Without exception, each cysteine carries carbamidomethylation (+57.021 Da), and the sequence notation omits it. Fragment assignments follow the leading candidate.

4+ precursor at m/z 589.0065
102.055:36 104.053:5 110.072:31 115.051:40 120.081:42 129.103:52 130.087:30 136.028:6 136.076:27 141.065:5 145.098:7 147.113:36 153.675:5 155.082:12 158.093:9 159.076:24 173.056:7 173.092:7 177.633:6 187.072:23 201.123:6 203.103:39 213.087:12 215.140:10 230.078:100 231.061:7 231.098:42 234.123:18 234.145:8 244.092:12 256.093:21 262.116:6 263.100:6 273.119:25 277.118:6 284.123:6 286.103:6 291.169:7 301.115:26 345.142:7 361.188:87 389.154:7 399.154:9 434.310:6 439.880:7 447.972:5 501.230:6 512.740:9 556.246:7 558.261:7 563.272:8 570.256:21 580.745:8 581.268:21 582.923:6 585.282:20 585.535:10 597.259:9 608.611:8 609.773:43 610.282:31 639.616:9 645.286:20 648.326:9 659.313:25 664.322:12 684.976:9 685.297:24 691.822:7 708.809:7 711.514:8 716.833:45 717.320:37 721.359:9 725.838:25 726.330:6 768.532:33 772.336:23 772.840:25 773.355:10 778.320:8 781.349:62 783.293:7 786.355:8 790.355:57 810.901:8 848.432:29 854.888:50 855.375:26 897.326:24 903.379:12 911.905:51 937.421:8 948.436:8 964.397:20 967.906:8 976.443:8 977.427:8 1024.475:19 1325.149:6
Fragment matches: 147.113 = y1+, 234.145 = y2+, 721.359 = y6+, 361.188 = y6++, 1024.475 = y9+, 512.740 = y9++, 581.268 = y10++, 609.773 = y11++, 659.313 = y12++, 439.880 = y12+++, 716.833 = y13++, 781.349 = y14++, 854.888 = y15++, 570.256 = y15+++, 911.905 = y16++, 684.976 = y18+++, 115.051 = b2+, 230.078 = b3+, 301.115 = b4+, 129.103 = y1-H2O+, 130.087 = y1-NH3+, 772.336 = y14-H2O++, 772.840 = y14-NH3++, 903.379 = y16-NH3++, 967.906 = y17-NH3++, 273.119 = a4+, 145.098 = internal-AT-CO, 155.082 = internal-AT-H2O, 159.076 = internal-DA-CO, 173.056 = internal-GD, 173.092 = internal-AT, 187.072 = internal-DA, 203.103 = internal-TE-CO, 213.087 = internal-TE-H2O, 231.098 = internal-TE, 244.092 = internal-EN, 277.118 = internal-FE, 345.142 = internal-TEN, 102.055 = E immonium, 104.053 = M immonium, 110.072 = H immonium, 120.081 = F immonium
First choice: GGDATENFEDVGHSTDAREMSK - 99%
Modifications: none | Calculated mass: 2351.9924 Da | Precursor mass error: +1.9 ppm | Intensity explained: 61% | Bonds covered: 14 of 21 | Residues whose order the peaks leave open: T5-E6, S14-D16, A17-M20

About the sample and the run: The sample material stems from Homo sapiens. The sample: method: Q Exactive, LC-MS/MS. Note that fragmentation was by HCD.